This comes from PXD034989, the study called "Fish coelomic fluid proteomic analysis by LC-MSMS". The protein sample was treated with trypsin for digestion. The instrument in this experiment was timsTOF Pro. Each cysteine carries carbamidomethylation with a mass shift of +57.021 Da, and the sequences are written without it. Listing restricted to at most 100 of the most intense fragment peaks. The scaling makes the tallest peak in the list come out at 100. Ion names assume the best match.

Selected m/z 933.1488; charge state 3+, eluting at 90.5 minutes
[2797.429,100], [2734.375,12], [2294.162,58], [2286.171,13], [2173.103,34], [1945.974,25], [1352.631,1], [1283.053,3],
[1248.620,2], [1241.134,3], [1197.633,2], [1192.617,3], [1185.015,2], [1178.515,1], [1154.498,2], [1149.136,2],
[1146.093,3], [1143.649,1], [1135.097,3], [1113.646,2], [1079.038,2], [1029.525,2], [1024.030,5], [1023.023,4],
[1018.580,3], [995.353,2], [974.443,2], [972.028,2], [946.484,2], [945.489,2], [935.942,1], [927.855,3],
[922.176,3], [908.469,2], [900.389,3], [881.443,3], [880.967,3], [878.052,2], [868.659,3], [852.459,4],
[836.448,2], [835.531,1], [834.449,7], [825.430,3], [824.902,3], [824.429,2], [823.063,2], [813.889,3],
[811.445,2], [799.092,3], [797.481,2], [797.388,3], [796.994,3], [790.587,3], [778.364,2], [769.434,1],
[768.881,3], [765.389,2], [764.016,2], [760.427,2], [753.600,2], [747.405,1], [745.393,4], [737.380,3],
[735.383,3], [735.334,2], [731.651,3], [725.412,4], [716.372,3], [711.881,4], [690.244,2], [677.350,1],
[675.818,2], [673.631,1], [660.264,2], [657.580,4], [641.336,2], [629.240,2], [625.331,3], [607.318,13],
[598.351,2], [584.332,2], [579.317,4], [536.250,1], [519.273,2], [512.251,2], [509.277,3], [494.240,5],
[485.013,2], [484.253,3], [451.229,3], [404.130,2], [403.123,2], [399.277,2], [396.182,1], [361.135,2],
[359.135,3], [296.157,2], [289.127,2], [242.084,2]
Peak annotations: y4 = 536.250, y6 +LE = 778.364, y14(2+) = 824.429, y15(2+) +L = 880.967, y18 +GGA = 1945.974, y19(2+) +V = 1023.023, y20 +Q = 2173.103, y21 +I = 2286.171, b4 = 512.251, b5 +I = 625.331, b7 +QV = 852.459, y21-NH3(2+) = 1135.097, b4-H2O = 494.240, b5-H2O = 607.318, b6-H2O = 735.383, b7-H2O = 834.449, a4 = 484.253, prec = 2797.429
Shortlist:
1) EPVWIQVGGALLGKPVSCQLETEMR [0.90]
Formula: C123H201N33O37S2; Calculated monoisotopic mass: 2796.4303 Da; Precursor error: -2.0 ppm; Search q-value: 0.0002